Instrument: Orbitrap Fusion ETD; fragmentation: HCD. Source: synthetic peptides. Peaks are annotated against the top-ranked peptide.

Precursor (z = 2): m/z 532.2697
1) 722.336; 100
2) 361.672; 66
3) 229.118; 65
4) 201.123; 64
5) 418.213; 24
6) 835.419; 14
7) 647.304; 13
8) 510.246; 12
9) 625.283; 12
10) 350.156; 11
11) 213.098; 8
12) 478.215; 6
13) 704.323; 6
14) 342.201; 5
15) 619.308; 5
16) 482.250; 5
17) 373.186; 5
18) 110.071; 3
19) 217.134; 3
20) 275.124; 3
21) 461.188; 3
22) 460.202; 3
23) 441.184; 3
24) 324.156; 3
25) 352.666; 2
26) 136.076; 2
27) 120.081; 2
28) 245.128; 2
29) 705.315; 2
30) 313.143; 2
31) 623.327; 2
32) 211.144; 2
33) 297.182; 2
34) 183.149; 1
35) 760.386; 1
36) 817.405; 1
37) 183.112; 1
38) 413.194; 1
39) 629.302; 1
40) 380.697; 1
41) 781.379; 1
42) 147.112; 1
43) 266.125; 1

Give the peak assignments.
y2: 213.098
y3: 350.156
y4: 478.215
y5: 625.283
y5²⁺: 313.143
y6: 722.336
y6²⁺: 361.672
y7: 835.419
y7²⁺: 418.213
b2: 229.118
b3: 342.201
y4-H2O: 460.202
y4-NH3: 461.188
y6-NH3: 705.315
a2: 201.123
int. LP-CO: 183.149
int. LP: 211.144
int. PF-CO: 217.134
int. PF: 245.128
int. QH: 266.125
int. HH: 275.124
int. PFQ: 373.186
int. FQH: 413.194
int. PFQH: 510.246
int. PFQHH: 647.304
immonium H: 110.071
immonium F: 120.081

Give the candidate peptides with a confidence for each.
DILPFQHHG
ID confidence: high

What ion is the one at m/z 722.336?
m/z 722.336 is due to y6, that is, the last 6 residues (PFQHHG), charge 1+.